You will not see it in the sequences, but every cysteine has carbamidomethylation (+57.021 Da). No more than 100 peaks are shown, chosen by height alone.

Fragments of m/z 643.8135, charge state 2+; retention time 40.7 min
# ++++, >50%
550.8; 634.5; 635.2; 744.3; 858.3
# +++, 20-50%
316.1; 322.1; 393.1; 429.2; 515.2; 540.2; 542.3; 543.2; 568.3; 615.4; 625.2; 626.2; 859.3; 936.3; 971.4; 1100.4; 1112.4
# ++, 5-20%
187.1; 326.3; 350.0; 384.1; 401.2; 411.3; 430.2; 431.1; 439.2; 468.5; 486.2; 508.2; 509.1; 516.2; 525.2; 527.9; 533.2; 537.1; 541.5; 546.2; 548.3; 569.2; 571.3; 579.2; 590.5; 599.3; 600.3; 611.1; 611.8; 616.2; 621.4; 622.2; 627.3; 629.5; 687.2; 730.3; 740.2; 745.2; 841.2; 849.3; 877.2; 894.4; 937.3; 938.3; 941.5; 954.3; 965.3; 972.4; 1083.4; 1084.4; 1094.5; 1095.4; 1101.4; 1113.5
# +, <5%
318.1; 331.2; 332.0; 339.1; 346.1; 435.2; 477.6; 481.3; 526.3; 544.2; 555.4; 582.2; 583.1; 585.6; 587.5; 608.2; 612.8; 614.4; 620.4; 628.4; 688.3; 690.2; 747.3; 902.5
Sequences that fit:
1) SVELNGFM(ox)AFR, 0.99
Molecular formula: C57H87N15O17S; Monoisotopic mass: 1285.6125 Da; Backbone bonds with an ion: 9 of 10; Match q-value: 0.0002
Marked peaks:
- 187.1: b2
- 316.1: b3
- 322.1: y2
- 393.1: y3
- 401.2: a4
- 411.3: b4-H2O
- 429.2: b4
- 430.2: b4 isotope
- 515.2: a5
- 525.2: b5-H2O
- 540.2: y4
- 550.8: y9++
- 582.2: b6-H2O
- 600.3: b6 or y10++
- 634.5: p-H2O++
- 687.2: y5
- 688.3: y5 isotope
- 730.3: b7-NH3
- 744.3: y6
- 745.2: y6 isotope
- 747.3: b7
- 841.2: y7-NH3
- 858.3: y7
- 859.3: y7 isotope
- 877.2: b8-NH3
- 894.4: b8
- 965.3: b9
- 971.4: y8
- 972.4: y8 isotope
- 1083.4: y9-NH3
- 1084.4: y9-NH3 isotope
- 1094.5: b10-H2O
- 1100.4: y9
- 1101.4: y9 isotope
- 1112.4: b10
- 1113.5: b10 isotope

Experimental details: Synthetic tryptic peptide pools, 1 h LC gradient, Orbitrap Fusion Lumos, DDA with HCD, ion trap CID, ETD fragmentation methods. Fragmentation | CID. The fragment scans are low resolution (about ±0.5 m/z). The sample consists of synthetic peptides.